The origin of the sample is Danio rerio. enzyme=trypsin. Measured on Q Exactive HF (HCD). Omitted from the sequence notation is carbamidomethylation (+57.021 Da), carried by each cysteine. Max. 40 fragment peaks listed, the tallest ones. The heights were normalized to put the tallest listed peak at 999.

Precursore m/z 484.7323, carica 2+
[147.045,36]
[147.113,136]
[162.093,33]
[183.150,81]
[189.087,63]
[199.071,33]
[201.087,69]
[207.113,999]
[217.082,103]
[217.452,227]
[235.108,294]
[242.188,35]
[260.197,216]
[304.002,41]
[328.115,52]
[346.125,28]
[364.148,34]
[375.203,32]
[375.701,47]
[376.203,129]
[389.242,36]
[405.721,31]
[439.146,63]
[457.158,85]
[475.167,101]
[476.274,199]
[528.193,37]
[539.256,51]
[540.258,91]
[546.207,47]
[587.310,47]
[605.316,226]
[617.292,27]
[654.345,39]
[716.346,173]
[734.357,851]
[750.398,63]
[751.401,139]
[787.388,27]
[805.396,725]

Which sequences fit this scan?
YAEESEIK
Estimated confidence: 99%

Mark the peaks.
147.11: y1+, 260.20: y2+, 389.24: y3+, 476.27: y4+, 605.32: y5+, 734.36: y6+, 805.40: y7+, 235.11: b2+, 364.15: b3+, 242.19: y2-H2O+, 587.31: y5-H2O+, 716.35: y6-H2O+, 787.39: y7-H2O+, 207.11: a2+, 189.09: ES-CO internal, 199.07: ES-H2O internal, 201.09: AE internal, 217.08: ES internal, 328.12: EES-H2O internal, 346.13: EES internal, 475.17: EESE internal

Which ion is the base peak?
m/z 207.113: a2+, the first 2 residues (YA), charge 1+, minus CO.